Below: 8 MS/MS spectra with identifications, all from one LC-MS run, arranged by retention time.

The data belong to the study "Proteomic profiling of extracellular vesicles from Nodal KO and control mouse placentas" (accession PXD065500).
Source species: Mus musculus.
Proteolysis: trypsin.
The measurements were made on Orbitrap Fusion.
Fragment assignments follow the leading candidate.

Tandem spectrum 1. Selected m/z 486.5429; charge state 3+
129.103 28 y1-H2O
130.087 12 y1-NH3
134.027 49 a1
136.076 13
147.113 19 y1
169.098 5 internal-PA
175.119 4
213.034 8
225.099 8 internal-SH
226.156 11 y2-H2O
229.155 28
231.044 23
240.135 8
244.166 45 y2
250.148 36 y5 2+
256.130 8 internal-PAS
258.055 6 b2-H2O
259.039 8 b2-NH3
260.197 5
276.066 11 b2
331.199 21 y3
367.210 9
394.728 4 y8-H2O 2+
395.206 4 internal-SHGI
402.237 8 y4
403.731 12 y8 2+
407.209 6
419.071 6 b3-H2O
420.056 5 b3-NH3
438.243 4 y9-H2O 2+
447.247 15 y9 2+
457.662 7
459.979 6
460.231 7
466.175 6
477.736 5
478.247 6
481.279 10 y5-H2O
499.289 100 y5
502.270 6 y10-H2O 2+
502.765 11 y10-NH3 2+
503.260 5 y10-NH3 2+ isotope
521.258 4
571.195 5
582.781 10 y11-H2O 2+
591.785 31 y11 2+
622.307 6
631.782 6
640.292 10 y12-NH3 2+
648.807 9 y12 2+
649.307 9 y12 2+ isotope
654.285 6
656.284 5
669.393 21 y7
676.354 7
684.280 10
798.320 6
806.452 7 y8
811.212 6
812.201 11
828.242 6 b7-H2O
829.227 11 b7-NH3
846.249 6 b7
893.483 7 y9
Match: C[+58.0055]NC[+58.0055]QSHGIPASPK, probability 0.90
Species: Mus musculus

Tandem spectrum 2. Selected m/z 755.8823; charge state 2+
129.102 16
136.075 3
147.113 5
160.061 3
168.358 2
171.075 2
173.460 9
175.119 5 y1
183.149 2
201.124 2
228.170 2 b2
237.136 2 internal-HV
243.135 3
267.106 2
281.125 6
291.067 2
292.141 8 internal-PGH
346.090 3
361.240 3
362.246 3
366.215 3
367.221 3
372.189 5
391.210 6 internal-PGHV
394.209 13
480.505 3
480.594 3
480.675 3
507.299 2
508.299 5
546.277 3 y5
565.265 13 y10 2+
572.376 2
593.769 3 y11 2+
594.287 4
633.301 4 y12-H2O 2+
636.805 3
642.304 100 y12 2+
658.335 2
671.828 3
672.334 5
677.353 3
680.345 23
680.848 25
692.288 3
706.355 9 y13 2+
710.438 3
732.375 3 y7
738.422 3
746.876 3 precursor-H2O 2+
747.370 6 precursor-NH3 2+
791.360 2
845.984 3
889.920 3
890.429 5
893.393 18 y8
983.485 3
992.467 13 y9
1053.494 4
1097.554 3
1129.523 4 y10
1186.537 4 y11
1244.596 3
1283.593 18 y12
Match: VKPGHVC[+58.0055]SVAGWGR, probability 0.90
Species: Mus musculus

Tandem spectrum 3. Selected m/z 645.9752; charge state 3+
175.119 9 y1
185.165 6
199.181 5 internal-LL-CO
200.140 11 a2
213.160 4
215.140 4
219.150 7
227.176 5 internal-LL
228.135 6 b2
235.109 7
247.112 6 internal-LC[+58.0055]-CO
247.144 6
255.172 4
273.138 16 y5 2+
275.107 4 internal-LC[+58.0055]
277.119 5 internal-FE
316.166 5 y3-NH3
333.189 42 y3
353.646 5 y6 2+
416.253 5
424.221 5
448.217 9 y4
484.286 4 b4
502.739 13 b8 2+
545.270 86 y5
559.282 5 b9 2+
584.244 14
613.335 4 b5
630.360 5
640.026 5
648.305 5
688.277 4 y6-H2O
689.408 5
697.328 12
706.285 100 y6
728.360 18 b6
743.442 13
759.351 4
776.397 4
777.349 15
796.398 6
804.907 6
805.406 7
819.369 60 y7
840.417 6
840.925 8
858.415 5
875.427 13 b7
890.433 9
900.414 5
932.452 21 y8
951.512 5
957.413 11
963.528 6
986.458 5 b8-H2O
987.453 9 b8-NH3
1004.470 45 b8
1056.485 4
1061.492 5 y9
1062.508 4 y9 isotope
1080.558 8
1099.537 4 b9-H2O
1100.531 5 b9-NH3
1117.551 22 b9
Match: NLKQEDFELLC[+58.0055]PDGTR, probability 0.90

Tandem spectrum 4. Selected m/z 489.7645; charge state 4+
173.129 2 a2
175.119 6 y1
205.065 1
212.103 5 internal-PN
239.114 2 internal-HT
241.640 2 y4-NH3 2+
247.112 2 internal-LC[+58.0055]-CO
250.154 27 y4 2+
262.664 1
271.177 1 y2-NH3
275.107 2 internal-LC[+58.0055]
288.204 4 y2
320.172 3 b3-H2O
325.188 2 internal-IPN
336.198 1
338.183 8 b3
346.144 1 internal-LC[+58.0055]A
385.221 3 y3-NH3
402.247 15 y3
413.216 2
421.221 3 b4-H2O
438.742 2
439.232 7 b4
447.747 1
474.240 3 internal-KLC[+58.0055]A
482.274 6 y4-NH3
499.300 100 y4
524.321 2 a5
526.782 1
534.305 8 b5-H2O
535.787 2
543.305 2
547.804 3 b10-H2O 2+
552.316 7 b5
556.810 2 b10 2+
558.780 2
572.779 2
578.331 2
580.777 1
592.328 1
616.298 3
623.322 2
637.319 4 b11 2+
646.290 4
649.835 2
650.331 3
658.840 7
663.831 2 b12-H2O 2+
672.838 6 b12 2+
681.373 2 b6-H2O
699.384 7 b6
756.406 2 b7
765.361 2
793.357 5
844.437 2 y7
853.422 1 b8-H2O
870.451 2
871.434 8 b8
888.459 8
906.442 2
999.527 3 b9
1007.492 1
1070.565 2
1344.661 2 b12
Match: SLHTLFGDKLC[+58.0055]AIPNLR, probability 0.90
Species: Mus musculus

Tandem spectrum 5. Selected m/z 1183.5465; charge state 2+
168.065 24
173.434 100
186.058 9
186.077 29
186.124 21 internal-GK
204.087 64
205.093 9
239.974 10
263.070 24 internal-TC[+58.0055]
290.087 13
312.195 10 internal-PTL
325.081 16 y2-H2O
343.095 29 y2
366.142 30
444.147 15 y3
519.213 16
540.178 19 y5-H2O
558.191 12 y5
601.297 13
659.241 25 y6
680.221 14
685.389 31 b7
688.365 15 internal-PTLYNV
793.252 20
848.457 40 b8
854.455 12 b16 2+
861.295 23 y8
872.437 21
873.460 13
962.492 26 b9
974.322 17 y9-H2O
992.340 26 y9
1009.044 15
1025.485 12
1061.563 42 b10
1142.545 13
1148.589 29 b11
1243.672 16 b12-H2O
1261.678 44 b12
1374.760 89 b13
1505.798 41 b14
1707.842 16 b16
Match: STGKPTLYNVSLIMSDTGGTC[+58.0055]Y, probability 0.90
Species: Mus musculus

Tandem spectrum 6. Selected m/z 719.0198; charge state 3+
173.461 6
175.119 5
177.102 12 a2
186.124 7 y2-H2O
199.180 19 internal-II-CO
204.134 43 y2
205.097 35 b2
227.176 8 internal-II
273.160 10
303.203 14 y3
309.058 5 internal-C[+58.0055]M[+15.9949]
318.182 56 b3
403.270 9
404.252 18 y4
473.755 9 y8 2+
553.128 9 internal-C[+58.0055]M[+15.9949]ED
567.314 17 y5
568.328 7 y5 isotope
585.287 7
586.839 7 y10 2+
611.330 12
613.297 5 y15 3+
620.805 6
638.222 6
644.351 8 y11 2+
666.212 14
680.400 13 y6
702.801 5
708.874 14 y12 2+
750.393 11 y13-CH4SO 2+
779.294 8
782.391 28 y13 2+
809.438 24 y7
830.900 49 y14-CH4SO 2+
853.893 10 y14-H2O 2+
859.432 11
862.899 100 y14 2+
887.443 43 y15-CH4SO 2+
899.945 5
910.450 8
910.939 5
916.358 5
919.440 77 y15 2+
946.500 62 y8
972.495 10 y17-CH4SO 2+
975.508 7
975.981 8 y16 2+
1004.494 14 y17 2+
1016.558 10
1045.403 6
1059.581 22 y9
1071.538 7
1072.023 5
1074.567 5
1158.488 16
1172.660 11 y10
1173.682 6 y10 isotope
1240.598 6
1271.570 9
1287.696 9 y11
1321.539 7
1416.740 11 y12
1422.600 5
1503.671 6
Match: FGIIC[+58.0055]M[+15.9949]EDLIHEIYTVGK, probability 0.90
Species: Mus musculus

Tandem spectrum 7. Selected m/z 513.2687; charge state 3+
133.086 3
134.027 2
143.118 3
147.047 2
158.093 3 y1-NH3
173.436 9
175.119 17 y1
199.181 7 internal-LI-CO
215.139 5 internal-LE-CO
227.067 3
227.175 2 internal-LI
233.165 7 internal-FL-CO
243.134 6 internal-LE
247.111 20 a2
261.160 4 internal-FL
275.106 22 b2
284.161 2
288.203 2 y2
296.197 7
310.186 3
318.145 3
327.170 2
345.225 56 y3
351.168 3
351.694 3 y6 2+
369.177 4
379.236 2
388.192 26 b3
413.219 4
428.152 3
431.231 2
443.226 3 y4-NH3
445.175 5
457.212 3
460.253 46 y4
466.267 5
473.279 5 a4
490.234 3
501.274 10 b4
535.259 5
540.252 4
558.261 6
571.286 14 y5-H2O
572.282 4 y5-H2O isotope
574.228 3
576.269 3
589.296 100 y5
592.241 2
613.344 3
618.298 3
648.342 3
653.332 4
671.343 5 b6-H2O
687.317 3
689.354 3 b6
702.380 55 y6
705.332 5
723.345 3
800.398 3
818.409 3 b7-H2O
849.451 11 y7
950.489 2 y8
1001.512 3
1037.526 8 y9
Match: LC[+58.0055]LISTFLEDGIR, probability 0.90
Species: Mus musculus

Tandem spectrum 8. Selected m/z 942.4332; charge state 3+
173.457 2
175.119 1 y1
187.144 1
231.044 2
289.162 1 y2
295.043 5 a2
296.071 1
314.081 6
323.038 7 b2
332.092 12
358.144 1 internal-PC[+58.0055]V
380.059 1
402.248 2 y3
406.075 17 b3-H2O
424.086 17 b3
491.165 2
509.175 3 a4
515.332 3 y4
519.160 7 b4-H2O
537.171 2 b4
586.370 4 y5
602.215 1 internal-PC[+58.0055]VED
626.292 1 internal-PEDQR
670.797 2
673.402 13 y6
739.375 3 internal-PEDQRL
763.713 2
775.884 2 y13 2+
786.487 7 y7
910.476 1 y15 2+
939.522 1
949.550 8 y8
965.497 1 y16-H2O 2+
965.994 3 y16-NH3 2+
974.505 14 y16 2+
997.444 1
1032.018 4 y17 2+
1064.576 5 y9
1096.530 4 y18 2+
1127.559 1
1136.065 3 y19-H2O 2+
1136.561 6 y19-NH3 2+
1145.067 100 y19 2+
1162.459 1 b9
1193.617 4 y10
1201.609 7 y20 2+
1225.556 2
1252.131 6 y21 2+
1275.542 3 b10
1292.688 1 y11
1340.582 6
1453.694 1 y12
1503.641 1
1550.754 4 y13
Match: C[+58.0055]C[+58.0055]TLPEDQRLPC[+58.0055]VEDYLSAILNR, probability 0.90
Species: Mus musculus